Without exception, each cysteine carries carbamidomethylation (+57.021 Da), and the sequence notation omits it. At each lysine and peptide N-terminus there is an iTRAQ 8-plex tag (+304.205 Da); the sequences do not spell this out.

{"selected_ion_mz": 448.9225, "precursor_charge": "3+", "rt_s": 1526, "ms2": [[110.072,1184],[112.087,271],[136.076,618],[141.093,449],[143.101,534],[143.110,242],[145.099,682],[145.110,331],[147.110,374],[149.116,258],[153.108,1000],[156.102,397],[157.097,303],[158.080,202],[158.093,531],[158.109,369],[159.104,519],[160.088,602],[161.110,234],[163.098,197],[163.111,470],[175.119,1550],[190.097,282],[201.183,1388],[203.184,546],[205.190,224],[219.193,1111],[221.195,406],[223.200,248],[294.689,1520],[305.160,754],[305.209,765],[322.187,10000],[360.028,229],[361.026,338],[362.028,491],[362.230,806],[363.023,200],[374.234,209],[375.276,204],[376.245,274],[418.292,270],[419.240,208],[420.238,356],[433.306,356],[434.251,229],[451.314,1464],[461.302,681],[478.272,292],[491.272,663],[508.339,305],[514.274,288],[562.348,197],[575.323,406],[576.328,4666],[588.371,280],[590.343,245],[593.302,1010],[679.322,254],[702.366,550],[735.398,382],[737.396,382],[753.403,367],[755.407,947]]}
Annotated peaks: R-NH3 immonium (112.087) | y1-NH3 (158.093) | y1 (175.119) | whole tag (305.209) | y8-NH3(2+) (419.240) | b1 (434.251) | b2 (491.272) | y5 (514.274) | a3 (562.348) | b3 (590.343) | y7 (755.407)
Interpretation: EGVQINAGPR (90%)
Chemical formula: C50[13C]7H97N18[15N]O18
Source protein: Pyrroline-5-carboxylate synthetase (C7M84_005978, A0A3R7SUC6)
Position in protein: 697-706
Observed mass: 1343.746 Da

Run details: This sample is of Penaeus vannamei origin. Experimental condition: material: hepatopancreas; treatment: white spot syndrome virus infection; time: 12 h post infection. The proteins underwent trypsin digestion. Spectra from Q Exactive HF.